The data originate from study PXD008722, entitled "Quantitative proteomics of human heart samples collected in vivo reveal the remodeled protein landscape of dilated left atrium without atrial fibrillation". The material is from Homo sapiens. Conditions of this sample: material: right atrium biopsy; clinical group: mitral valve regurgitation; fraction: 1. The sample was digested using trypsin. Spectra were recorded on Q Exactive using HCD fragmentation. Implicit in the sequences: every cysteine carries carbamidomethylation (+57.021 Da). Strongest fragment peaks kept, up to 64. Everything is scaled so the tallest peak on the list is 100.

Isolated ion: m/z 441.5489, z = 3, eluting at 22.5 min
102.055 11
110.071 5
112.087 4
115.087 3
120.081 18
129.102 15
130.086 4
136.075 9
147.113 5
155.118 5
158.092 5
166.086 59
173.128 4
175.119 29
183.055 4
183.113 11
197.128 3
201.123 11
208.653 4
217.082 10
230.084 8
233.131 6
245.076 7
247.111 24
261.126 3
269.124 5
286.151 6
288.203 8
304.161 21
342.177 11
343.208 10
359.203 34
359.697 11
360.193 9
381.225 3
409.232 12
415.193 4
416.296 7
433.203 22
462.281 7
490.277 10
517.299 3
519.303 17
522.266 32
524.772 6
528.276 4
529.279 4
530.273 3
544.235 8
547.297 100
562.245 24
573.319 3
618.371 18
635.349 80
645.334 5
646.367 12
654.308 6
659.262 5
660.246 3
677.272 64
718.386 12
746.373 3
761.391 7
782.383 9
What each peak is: 175.119 -> y(1) +R, 304.161 -> y(2) +E, 433.203 -> y(3) +E, 562.245 -> y(4) +E, 677.272 -> y(5) +D, 343.208 -> b(3) +RVS, 490.277 -> b(4) +F, 547.297 -> b(5) +G, 646.367 -> b(6) +V, 761.391 -> b(7) +D, 158.092 -> y(1)-NH3, 286.151 -> y(2)-H2O, 415.193 -> y(3)-H2O, 544.235 -> y(4)-H2O, 659.262 -> y(5)-H2O, 660.246 -> y(5)-NH3, 120.081 -> b(2)-NH3++, 530.273 -> b(5)-NH3, 462.281 -> a(4), 519.303 -> a(5), 618.371 -> a(6), 217.082 -> internal DE-CO, 245.076 -> internal DE, 102.055 -> imm. E, 112.087 -> imm. R-NH3
Proposed peptide: RVSFGVDEEER
Estimated confidence: firm, 99%
Mods: none; Chemical formula: C55H87N17O21; Bond coverage: 8 of 10; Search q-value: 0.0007; Source protein: MICOS complex subunit MIC25 (CHCHD6, Q9BRQ6); Residues: 11-21; Residues the ladder does not order: R1-S3